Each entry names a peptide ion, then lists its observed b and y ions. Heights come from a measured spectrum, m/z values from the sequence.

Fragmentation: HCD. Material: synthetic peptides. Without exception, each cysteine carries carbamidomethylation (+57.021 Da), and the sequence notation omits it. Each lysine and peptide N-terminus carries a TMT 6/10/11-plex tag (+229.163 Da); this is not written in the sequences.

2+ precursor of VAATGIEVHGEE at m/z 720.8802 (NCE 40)
```text
• (148.060 60) [y(1)]
• (329.239 250) [b(1)]
• (334.124 20) [y(3)]
• (400.276 260) [b(2)]
• (471.183 380) [y(4)]
• (471.313 260) [b(3)]
• (554.322 70) [b(9)²⁺]
• (570.252 40) [y(5)]
• (572.361 180) [b(4)]
• (582.832 60) [b(10)²⁺]
• (629.382 780) [b(5)]
• (647.354 20) [b(11)²⁺]
• (699.294 10) [y(6)]
• (742.466 470) [b(6)]
• (871.509 1000) [b(7)]
• (970.577 250) [b(8)]
```

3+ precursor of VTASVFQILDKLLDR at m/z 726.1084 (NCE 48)
```text
• (175.119 1000) [y(1)]
• (290.146 80) [y(2)]
• (329.239 420) [b(1)]
• (403.230 70) [y(3)]
• (430.286 270) [b(2)]
• (437.290 190) [y(5)²⁺]
• (501.323 290) [b(3)]
• (516.314 80) [y(4)]
• (551.345 10) [y(7)²⁺]
• (588.355 660) [b(4)]
• (607.887 10) [y(8)²⁺]
• (687.424 340) [b(5)]
• (745.451 10) [y(10)²⁺]
• (834.492 120) [b(6)]
• (873.572 130) [y(5)]
• (962.551 60) [b(7)]
• (988.599 30) [y(6)]
• (1075.635 10) [b(8)]
• (1101.683 40) [y(7)]
• (1214.767 30) [y(8)]
• (1489.894 10) [y(10)]
```

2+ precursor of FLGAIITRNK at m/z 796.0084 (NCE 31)
```text
• (376.276 430) [y(1)]
• (377.239 810) [b(1)]
• (490.323 870) [b(2)]
• (547.344 220) [b(3)]
• (551.353 160) [b(8)²⁺]
• (607.893 100) [y(9)²⁺]
• (608.374 270) [b(9)²⁺]
• (618.381 390) [b(4)]
• (646.420 100) [y(3)]
• (731.465 360) [b(5)]
• (747.467 230) [y(4)]
• (844.549 190) [b(6)]
• (860.552 280) [y(5)]
• (945.597 80) [b(7)]
• (973.636 320) [y(6)]
• (1044.673 220) [y(7)]
• (1101.698 1000) [b(8)]
• (1214.778 840) [y(9)]
```

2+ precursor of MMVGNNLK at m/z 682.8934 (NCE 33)
```text
• (361.211 793) [b(1)]
• (376.276 655) [y(1)]
• (489.360 207) [y(2)]
• (492.251 931) [b(2)]
• (591.320 655) [b(3)]
• (603.403 241) [y(3)]
• (648.341 172) [b(4)]
• (717.446 172) [y(4)]
• (762.384 207) [b(5)]
• (774.467 1000) [y(5)]
• (873.536 517) [y(6)]
• (876.427 345) [b(6)]
• (989.511 276) [b(7)]
• (1004.576 655) [y(7)]
```

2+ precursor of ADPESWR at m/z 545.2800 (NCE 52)
```text
• (175.119 780) [y(1)]
• (301.207 300) [b(1)]
• (361.198 80) [y(2)]
• (416.234 1000) [b(2)]
• (448.230 190) [y(3)]
• (513.287 80) [b(3)]
• (577.273 20) [y(4)]
• (642.330 100) [b(4)]
• (674.326 310) [y(5)]
• (729.362 10) [b(5)]
```

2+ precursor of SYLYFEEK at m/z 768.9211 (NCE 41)
```text
• (317.202 860) [b(1)]
• (376.276 370) [y(1)]
• (480.266 1000) [b(2)]
• (505.318 280) [y(2)]
• (593.350 800) [b(3)]
• (634.361 220) [y(3)]
• (756.413 400) [b(4)]
• (781.429 220) [y(4)]
• (903.481 120) [b(5)]
• (944.493 160) [y(5)]
• (1032.524 100) [b(6)]
• (1057.577 60) [y(6)]
• (1161.567 30) [b(7)]
• (1220.640 20) [y(7)]
```

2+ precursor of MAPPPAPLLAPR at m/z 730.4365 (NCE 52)
```text
• (175.119 310) [y(1)]
• (272.172 250) [y(2)]
• (333.719 30) [y(6)²⁺]
• (343.209 90) [y(3)]
• (361.211 1000) [b(1)]
• (432.248 830) [b(2)]
• (456.293 90) [y(4)]
• (529.301 150) [b(3)]
• (569.377 50) [y(5)]
• (626.353 10) [b(4)]
• (666.430 110) [y(6)]
• (737.467 30) [y(7)]
• (794.443 100) [b(6)]
• (834.520 100) [y(8)]
• (931.572 50) [y(9)]
• (1028.625 30) [y(10)]
• (1099.662 10) [y(11)]
```

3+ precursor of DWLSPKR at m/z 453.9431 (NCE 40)
```text
• (175.119 720) [y(1)]
• (315.218 110) [y(3)²⁺]
• (345.197 1000) [b(1)]
• (358.734 90) [y(4)²⁺]
• (415.276 80) [y(5)²⁺]
• (508.316 460) [y(6)²⁺]
• (531.276 830) [b(2)]
• (629.430 50) [y(3)]
• (644.361 340) [b(3)]
• (716.462 70) [y(4)]
• (731.393 200) [b(4)]
• (829.546 40) [y(5)]
```

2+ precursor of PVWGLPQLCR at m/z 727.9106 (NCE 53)
```text
• (175.119 760) [y(1)]
• (327.223 170) [b(1)]
• (335.150 180) [y(2)]
• (426.291 920) [b(2)]
• (448.234 100) [y(3)]
• (515.269 40) [y(8)²⁺]
• (612.371 360) [b(3)]
• (669.392 1000) [b(4)]
• (673.345 200) [y(5)]
• (782.476 160) [b(5)]
• (843.451 50) [y(7)]
• (1029.530 30) [y(8)]
```

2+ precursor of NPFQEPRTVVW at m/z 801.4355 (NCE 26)
```text
• (205.097 60) [y(1)]
• (304.166 50) [y(2)]
• (344.213 680) [b(1)]
• (441.266 30) [b(2)]
• (504.282 10) [y(4)]
• (549.798 60) [b(7)²⁺]
• (588.334 60) [b(3)]
• (600.322 40) [b(8)²⁺]
• (629.833 30) [y(10)²⁺]
• (649.856 130) [b(9)²⁺]
• (699.391 410) [b(10)²⁺]
• (716.393 120) [b(4)]
• (757.436 1000) [y(6)]
• (845.435 900) [b(5)]
• (886.478 50) [y(7)]
• (1014.537 50) [y(8)]
• (1161.605 30) [y(9)]
• (1258.658 530) [y(10)]
• (1397.774 20) [b(10)]
```

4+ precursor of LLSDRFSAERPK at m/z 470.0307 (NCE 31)
```text
• (237.168 250) [y(2)²⁺]
• (315.218 200) [y(3)²⁺]
• (343.254 190) [b(1)]
• (355.208 20) [y(7)³⁺]
• (376.276 240) [y(1)]
• (379.740 40) [y(4)²⁺]
• (407.242 1000) [y(8)³⁺]
• (407.753 270) [b(5)²⁺]
• (415.258 150) [y(5)²⁺]
• (445.584 40) [y(9)³⁺]
• (456.338 210) [b(2)]
• (458.774 600) [y(6)²⁺]
• (468.931 590) [b(10)³⁺]
• (473.328 840) [y(2)]
• (474.595 30) [y(10)³⁺]
• (481.287 30) [b(6)²⁺]
• (501.282 110) [b(11)³⁺]
• (512.289 140) [y(11)³⁺]
• (524.803 100) [b(7)²⁺]
• (532.309 640) [y(7)²⁺]
• (543.370 100) [b(3)]
• (560.322 270) [b(8)²⁺]
• (610.359 20) [y(8)²⁺]
• (624.843 370) [b(9)²⁺]
• (658.397 430) [b(4)]
```

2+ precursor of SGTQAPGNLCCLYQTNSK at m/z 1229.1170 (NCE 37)
```text
• (317.202 130) [b(1)]
• (374.224 110) [b(2)]
• (376.276 260) [y(1)]
• (463.308 260) [y(2)]
• (475.271 320) [b(3)]
• (577.351 290) [y(3)]
• (603.330 1000) [b(4)]
• (674.367 870) [b(5)]
• (678.398 410) [y(4)]
• (771.420 30) [b(6)]
• (806.457 290) [y(5)]
• (828.441 70) [b(7)]
• (892.437 70) [y(13)²⁺]
• (942.484 190) [b(8)]
• (969.520 240) [y(6)]
• (1055.568 100) [b(9)]
• (1082.604 70) [y(7)]
• (1215.599 40) [b(10)]
• (1242.635 60) [y(8)]
• (1402.666 50) [y(9)]
• (1488.714 40) [b(12)]
• (1515.750 30) [y(10)]
• (1783.867 30) [y(13)]
```